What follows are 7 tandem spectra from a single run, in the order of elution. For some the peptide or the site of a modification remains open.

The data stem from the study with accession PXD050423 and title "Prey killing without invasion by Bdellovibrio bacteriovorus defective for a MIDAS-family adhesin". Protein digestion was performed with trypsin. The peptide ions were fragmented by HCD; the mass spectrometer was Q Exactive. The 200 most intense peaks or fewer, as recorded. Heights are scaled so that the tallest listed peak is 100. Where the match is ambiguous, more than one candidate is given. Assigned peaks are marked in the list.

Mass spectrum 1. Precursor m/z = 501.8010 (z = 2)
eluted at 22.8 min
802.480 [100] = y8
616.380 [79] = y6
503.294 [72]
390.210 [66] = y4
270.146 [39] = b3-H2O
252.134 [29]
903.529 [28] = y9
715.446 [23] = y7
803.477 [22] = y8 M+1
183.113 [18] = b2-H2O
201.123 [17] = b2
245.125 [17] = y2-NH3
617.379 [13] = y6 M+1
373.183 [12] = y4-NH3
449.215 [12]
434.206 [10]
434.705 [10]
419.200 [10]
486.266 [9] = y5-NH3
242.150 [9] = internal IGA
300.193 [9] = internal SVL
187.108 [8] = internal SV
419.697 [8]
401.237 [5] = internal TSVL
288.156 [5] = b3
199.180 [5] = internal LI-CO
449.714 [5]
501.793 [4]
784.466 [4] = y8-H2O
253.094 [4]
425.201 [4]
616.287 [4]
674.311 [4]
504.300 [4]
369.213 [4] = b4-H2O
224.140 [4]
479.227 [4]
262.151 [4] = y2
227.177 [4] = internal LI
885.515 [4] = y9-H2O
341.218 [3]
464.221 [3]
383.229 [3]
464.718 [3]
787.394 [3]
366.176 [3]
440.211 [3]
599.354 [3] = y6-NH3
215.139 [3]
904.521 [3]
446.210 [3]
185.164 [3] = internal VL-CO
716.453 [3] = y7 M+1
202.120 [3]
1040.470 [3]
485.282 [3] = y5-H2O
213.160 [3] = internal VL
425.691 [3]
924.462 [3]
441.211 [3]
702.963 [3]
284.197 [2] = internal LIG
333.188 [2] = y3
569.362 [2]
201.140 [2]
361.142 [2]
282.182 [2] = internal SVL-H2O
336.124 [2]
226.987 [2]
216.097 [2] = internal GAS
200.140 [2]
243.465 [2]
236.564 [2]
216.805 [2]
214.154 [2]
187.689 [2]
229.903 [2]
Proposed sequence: VTSVLIGASR - secure
Elemental formula: C43H79N13O14; Intensity explained: 67%; Order taken from the database: S9-R10

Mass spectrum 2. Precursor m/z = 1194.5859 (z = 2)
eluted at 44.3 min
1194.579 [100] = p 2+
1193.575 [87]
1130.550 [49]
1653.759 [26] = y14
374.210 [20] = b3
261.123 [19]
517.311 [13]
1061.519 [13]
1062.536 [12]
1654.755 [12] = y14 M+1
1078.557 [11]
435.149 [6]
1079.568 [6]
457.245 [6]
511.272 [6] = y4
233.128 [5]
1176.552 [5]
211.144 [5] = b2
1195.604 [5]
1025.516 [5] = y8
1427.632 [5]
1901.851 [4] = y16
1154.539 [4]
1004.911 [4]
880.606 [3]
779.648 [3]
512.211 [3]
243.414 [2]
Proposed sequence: LPYITFPEGSEEHTYLHAQR - probable
Elemental formula: C109H158N28O33; Intensity explained: 40%; Order taken from the database: L1-P2, T5-F6, P7-E12, H13-L16, H17-R20

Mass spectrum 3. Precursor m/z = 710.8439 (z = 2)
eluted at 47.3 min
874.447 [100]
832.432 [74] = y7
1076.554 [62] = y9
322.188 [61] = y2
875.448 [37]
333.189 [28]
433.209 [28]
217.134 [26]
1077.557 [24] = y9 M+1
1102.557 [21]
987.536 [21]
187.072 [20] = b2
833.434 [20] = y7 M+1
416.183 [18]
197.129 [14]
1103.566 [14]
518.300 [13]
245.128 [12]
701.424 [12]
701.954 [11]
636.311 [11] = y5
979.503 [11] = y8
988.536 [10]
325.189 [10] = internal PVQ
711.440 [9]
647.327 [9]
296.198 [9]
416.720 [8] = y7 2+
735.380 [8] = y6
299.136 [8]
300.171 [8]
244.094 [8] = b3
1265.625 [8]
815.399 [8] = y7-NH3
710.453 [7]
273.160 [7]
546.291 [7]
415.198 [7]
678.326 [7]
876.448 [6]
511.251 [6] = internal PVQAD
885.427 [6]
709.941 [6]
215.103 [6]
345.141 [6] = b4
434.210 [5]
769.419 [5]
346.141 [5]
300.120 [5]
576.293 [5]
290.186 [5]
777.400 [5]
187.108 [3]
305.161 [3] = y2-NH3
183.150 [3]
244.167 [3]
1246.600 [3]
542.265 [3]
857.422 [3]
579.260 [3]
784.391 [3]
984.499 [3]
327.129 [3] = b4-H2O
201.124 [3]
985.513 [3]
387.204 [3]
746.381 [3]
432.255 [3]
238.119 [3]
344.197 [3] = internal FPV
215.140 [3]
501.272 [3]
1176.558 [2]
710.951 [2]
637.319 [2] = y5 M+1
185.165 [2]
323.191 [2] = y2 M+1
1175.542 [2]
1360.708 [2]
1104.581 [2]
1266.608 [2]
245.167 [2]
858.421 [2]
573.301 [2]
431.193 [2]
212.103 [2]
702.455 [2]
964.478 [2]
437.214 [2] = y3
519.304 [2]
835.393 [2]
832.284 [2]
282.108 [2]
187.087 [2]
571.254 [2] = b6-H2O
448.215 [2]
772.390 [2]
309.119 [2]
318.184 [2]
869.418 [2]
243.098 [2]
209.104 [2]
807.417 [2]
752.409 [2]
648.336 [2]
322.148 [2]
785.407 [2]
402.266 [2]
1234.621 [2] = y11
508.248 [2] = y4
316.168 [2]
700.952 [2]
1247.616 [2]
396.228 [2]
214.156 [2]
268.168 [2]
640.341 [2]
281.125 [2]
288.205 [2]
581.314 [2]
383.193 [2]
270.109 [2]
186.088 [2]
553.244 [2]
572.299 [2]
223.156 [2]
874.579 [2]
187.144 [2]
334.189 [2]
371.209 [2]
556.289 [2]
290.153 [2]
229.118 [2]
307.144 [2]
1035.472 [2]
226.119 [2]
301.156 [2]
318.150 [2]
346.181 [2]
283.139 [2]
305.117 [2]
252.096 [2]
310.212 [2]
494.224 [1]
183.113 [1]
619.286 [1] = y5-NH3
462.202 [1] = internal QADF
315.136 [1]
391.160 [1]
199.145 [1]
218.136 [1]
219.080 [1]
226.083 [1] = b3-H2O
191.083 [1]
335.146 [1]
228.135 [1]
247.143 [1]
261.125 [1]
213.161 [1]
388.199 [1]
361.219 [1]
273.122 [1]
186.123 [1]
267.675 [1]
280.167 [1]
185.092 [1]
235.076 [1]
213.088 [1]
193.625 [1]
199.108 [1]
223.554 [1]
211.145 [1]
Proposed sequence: GEGTPFPVQADFR - probable
Elemental formula: C64H93N17O20; Intensity explained: 33%; Order taken from the database: G1-E2, F12-R13

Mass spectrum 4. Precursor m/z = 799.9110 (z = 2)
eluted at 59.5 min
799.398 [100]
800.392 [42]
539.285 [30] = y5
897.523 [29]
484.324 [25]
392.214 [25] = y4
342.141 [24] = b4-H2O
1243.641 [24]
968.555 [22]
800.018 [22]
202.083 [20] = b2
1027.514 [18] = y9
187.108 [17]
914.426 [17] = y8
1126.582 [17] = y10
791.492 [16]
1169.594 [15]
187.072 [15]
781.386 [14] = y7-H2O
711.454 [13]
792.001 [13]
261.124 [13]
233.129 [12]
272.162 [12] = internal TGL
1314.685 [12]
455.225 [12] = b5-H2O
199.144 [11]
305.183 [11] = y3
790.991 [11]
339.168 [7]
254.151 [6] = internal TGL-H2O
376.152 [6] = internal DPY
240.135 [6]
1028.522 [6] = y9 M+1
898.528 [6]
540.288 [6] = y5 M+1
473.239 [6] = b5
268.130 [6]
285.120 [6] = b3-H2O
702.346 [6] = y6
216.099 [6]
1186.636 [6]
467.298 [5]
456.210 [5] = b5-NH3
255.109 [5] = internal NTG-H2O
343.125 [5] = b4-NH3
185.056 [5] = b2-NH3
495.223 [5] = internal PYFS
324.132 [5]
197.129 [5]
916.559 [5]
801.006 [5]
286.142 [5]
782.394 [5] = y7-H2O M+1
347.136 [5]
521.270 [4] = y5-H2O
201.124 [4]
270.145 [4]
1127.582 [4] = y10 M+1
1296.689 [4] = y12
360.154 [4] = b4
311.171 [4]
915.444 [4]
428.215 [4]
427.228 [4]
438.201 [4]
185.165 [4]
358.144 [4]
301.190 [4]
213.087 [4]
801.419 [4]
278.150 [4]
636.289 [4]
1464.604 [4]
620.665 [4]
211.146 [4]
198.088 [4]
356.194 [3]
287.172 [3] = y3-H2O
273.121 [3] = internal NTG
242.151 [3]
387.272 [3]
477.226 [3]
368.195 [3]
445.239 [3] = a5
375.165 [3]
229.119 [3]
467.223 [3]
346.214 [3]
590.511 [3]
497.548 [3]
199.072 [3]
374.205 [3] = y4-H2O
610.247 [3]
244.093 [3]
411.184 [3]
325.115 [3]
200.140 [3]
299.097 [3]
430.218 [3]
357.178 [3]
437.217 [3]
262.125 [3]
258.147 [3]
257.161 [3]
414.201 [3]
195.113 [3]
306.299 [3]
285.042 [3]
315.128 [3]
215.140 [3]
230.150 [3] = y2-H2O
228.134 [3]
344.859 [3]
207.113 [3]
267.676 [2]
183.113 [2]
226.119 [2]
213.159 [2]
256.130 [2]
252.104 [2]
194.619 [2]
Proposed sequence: SNTGLVLDPYFSGTK - uncertain; SNTGLVIDPYFSGTK - uncertain
Leucine and isoleucine cannot be told apart here.

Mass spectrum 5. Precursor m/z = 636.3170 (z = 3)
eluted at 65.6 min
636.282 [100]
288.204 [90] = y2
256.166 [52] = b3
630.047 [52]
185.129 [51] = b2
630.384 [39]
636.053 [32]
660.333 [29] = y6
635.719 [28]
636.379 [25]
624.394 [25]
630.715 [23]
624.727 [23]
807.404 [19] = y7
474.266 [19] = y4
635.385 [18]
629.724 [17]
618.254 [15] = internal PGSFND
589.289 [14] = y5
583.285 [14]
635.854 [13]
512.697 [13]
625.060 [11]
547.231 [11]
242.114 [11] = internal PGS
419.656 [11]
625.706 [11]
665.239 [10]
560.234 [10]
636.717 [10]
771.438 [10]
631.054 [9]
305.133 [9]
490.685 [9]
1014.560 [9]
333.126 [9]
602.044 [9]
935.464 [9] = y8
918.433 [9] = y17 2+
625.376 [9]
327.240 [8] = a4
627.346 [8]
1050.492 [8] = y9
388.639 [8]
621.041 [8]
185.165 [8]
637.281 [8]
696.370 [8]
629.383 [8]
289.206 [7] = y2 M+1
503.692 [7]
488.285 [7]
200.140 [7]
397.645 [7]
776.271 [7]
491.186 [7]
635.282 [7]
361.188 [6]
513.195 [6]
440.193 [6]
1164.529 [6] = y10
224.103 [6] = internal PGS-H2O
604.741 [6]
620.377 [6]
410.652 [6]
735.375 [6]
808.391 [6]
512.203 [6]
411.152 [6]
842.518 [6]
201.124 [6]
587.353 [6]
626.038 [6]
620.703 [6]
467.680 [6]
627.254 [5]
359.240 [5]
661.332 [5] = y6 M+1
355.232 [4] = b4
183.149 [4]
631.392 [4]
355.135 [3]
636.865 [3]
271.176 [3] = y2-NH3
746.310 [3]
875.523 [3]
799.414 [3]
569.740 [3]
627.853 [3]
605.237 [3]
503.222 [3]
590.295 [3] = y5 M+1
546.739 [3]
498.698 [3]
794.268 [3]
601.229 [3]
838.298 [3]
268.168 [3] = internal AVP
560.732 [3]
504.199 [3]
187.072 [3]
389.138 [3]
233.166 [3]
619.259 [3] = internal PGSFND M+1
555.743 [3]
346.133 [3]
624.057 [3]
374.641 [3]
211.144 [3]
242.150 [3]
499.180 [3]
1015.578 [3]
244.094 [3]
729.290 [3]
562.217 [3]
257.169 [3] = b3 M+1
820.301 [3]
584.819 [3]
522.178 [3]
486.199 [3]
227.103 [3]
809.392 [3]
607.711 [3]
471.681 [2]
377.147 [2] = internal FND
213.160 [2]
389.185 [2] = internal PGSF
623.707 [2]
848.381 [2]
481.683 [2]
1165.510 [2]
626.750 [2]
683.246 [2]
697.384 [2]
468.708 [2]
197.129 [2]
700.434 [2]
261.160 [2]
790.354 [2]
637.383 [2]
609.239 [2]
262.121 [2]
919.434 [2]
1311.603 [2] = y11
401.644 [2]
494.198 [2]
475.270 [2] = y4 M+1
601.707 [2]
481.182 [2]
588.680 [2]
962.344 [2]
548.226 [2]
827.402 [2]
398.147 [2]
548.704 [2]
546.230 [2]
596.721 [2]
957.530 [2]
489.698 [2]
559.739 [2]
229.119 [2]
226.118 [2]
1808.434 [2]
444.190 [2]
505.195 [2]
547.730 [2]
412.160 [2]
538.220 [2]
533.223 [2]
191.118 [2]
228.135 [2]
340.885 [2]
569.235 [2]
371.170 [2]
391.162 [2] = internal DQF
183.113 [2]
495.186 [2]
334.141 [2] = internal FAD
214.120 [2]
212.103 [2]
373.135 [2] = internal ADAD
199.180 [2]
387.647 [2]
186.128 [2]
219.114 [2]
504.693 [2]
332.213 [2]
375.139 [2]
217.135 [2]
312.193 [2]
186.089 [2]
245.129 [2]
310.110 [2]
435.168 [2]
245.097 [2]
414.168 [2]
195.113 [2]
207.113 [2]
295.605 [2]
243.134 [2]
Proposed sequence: AIAVPGSFNDQFADADIR - secure
Elemental formula: C84H127N23O28; Intensity explained: 27%; Order taken from the database: P5-S7, A15-D16, I17-R18

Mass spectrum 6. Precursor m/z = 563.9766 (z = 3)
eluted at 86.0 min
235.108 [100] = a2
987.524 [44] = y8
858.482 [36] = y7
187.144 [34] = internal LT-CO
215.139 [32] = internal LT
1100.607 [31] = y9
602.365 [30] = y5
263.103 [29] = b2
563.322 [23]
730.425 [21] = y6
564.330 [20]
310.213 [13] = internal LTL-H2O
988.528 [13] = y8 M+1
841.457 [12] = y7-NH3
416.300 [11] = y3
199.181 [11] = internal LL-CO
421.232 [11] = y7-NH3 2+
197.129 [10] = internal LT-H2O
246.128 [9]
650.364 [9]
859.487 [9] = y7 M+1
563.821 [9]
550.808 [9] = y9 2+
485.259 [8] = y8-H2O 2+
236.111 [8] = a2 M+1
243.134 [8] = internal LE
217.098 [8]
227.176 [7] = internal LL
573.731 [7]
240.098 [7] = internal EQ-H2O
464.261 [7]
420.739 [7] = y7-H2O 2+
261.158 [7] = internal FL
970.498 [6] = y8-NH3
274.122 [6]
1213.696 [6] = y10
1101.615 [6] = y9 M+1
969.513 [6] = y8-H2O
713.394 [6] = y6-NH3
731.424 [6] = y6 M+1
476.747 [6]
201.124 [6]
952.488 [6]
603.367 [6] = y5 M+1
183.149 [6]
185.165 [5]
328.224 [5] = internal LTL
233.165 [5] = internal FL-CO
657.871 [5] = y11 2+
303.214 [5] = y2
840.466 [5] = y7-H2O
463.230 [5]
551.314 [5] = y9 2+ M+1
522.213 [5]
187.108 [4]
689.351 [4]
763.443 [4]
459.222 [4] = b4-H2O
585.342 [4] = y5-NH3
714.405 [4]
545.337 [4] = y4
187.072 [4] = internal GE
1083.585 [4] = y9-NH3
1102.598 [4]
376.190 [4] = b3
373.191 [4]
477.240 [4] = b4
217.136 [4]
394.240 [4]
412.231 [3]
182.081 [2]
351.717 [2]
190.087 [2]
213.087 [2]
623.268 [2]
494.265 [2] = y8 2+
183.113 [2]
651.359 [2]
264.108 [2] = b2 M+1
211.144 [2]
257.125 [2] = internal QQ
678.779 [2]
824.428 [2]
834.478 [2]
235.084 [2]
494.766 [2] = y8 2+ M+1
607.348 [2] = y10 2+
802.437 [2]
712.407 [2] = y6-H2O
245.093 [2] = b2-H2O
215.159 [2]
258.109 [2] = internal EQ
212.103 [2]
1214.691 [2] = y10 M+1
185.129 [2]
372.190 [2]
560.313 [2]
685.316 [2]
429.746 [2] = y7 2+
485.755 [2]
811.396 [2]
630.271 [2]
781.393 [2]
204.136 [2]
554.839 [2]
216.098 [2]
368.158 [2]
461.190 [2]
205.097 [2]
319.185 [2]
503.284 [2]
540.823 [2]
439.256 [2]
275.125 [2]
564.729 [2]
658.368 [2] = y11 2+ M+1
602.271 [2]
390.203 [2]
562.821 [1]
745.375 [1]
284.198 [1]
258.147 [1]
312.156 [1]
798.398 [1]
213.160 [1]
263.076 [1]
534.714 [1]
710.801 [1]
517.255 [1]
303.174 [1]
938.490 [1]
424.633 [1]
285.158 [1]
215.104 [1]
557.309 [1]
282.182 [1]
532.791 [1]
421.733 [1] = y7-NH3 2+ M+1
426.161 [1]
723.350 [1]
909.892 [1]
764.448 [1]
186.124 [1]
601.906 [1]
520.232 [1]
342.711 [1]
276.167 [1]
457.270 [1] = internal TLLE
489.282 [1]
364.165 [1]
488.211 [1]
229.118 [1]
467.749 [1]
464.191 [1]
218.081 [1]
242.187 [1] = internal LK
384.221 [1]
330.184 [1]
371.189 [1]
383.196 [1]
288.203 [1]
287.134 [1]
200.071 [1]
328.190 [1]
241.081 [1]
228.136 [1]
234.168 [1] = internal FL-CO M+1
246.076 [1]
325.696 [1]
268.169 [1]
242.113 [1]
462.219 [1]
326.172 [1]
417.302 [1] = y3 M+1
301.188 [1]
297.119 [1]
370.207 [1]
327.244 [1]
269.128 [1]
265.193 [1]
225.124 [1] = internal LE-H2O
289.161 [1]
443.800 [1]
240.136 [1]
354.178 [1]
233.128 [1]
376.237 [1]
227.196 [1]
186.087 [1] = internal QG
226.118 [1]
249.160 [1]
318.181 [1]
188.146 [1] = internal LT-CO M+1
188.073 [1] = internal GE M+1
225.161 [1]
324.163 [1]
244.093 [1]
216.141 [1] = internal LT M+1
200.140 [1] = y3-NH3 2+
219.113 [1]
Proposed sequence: DFLTLLEQQGELKR - secure
Elemental formula: C75H124N20O24; Intensity explained: 66%; Order taken from the database: D1-F2, K13-R14

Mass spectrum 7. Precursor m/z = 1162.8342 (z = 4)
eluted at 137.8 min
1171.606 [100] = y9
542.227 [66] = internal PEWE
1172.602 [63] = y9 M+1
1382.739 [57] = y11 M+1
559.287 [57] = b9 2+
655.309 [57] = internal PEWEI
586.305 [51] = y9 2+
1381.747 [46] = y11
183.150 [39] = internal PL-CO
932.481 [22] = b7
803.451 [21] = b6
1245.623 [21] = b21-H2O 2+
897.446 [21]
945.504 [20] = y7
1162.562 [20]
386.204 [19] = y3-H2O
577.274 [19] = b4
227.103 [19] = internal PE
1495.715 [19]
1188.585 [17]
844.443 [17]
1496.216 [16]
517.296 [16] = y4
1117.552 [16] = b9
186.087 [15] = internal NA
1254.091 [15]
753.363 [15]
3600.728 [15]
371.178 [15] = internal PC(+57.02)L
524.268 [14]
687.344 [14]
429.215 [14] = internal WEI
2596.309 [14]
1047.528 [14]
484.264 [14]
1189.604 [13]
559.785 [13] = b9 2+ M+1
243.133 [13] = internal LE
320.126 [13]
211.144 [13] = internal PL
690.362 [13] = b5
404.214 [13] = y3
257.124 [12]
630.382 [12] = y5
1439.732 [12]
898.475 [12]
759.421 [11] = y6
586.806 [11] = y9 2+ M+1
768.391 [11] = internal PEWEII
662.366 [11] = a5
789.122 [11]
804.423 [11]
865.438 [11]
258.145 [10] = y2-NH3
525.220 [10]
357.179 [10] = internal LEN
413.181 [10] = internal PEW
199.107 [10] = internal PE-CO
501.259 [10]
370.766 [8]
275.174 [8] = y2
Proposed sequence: YREQLLENAVGQMVC(+57.02)TIDIHHPC(+57.02)LLLYPLPEWEIIEQK - probable
Elemental formula: C210H327N53O60S3; Intensity explained: 73%; Order taken from the database: Y1-Q4, N8-A9, V10-Y27, P28-L29, P30-E31, Q37-K38